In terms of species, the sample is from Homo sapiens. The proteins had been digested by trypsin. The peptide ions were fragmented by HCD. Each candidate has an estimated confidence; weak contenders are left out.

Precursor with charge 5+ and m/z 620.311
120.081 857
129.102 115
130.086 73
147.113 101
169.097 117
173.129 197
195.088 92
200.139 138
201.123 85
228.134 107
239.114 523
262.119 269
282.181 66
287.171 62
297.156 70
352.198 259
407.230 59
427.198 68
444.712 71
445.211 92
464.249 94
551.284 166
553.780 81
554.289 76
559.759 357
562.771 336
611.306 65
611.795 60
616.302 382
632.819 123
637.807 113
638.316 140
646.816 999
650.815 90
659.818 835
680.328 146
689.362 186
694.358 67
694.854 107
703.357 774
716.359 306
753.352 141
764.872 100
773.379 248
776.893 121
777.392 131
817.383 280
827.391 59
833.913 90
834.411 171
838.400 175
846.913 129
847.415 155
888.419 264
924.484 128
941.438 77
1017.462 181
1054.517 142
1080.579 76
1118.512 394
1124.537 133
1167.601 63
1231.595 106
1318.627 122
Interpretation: THLGTQDGKGEPAIFNLSITEAHESGPYK (almost certain, 99%)
Modifications: none | Elemental formula: C136H209N37O46 | Theoretical neutral mass: 3096.5152 Da | Backbone bonds with an ion: 19 of 28 | Protein match: Allergin-1 (MILR1, Q7Z6M3) | Neutral mass: 3096.519 Da | Stretches of unproven order: T1-H2, G4-D7, G8-E11, P12-A13, P27-Y28
Annotated peaks: 646.816 = b13^2, 120.081 = imm F, 659.818 = y12^2, 703.357 = b14^2, 239.114 = b2, 1118.512 = y10, 616.302 = y11^2, 559.759 = y10^2, 562.771 = b11^2, 716.359 = y13^2, 817.383 = y7, 262.119 = internal-FN, 888.419 = y8, 352.198 = b3, 773.379 = y14^2, 173.129 = internal-LS-CO, 1017.462 = y9, 838.400 = y15-NH3^2, 834.411 = b16^2 iso1, 551.284 = y5, 847.415 = y15^2 iso1, 680.328 = y6, 753.352 = b7, 200.139 = internal-NL-CO, 1124.537 = b11, 777.392 = b15^2 iso1, 846.913 = y15^2, 1318.627 = y12, 776.893 = b15^2, 169.097 = internal-PA, 129.102 = y1-H2O, 637.807 = b13-H2O^2, 228.134 = internal-NL, 1231.595 = y11, 147.113 = y1, 764.872 = y14-NH3^2, 464.249 = y4, 650.815 = y12-H2O^2, 833.913 = b16^2, 201.123 = internal-LS, 130.086 = y1-NH3, 444.712 = y8^2, 694.358 = b20^3, 282.181 = internal-PAI, 407.230 = y3